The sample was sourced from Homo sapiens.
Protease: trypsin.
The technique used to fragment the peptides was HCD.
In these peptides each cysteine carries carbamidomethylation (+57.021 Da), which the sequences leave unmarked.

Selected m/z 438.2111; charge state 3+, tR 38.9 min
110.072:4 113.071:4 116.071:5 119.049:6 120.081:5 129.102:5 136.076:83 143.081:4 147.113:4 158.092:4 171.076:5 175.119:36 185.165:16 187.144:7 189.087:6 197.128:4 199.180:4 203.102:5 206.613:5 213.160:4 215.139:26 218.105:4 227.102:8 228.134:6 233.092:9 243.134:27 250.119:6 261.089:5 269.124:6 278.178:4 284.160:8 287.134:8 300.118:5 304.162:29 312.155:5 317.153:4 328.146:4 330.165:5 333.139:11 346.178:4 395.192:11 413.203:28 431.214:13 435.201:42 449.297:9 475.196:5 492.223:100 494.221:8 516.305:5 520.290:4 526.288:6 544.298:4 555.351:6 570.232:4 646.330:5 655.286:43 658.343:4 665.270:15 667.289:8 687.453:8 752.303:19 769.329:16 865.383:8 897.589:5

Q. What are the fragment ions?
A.
175.119 y1
304.162 y2
435.201 y3
218.105 y3^2
492.223 y4
655.286 y5
328.146 y5^2
769.329 y6
243.134 b2
330.165 b3
431.214 b4
544.298 b5
658.343 b6
158.092 y1-NH3
287.134 y2-NH3
475.196 y4-NH3
752.303 y6-NH3
865.383 y7-NH3
312.155 b3-H2O
413.203 b4-H2O
526.288 b5-H2O
215.139 a2
516.305 a5
171.076 int ST-H2O
189.087 int ST
228.134 int LN
261.089 int ME
136.076 Y immonium

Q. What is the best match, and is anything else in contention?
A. LESTLNYGMER
Estimated confidence: 0.99

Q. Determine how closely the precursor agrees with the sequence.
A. The m/z should be 438.2116 in theory, so the error is -1.1 ppm.

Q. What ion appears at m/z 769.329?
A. The annotation at m/z 769.329 is y6, which stands for the last 6 residues (NYGMER), charge 1+.

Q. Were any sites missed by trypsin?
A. Count: 0.